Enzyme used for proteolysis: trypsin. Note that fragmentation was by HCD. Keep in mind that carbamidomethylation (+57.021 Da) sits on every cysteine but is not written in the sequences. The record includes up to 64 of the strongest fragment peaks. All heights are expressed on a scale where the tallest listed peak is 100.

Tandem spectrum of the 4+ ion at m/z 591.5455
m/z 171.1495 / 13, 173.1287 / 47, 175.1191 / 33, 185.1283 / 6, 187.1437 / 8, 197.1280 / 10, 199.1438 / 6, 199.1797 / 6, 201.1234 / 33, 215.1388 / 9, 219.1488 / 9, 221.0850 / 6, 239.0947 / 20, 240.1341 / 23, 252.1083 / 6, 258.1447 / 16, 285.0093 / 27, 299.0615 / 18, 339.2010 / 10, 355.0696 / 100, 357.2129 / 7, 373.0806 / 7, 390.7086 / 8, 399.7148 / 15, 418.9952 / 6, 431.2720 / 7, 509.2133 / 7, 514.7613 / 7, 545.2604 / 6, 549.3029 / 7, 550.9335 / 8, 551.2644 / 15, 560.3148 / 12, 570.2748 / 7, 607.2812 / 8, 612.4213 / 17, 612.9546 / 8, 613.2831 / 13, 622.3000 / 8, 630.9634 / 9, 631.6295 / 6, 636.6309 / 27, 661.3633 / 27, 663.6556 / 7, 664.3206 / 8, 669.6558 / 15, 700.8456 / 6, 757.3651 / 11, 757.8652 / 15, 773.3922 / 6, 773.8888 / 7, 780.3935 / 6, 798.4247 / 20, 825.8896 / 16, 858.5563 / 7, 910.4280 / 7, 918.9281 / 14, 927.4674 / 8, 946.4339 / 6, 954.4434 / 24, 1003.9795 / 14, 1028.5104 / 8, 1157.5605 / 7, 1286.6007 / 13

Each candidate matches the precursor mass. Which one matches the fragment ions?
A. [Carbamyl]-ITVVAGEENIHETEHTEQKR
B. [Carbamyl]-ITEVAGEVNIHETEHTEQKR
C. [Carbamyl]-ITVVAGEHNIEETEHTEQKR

C ([Carbamyl]-ITVVAGEHNIEETEHTEQKR).

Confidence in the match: confident
Assigned peaks: 175.1191 = y1, 431.2720 = y3, 560.3148 = y4, 661.3633 = y5, 798.4247 = y6, 399.7148 = y6^2+, 927.4674 = y7, 1028.5104 = y8, 514.7613 = y8^2+, 1157.5605 = y9, 1286.6007 = y10, 757.3651 = y12^2+, 825.8896 = y13^2+, 550.9335 = y13^3+, 918.9281 = y15^2+, 612.9546 = y15^3+, 954.4434 = y16^2+, 636.6309 = y16^3+, 1003.9795 = y17^2+, 669.6558 = y17^3+, 258.1447 = b2, 357.2129 = b3, 390.7086 = y6-18^2+, 570.2748 = y9-18^2+, 240.1341 = b2-18, 339.2010 = b3-18, 171.1495 = int(VV-28), 173.1287 = int(TV-28), 199.1438 = int(VV), 201.1234 = int(TV), 252.1083 = int(HN), 551.2644 = y13^3+ 13C, 613.2831 = y15^3+ 13C, 757.8652 = y12^2+ 13C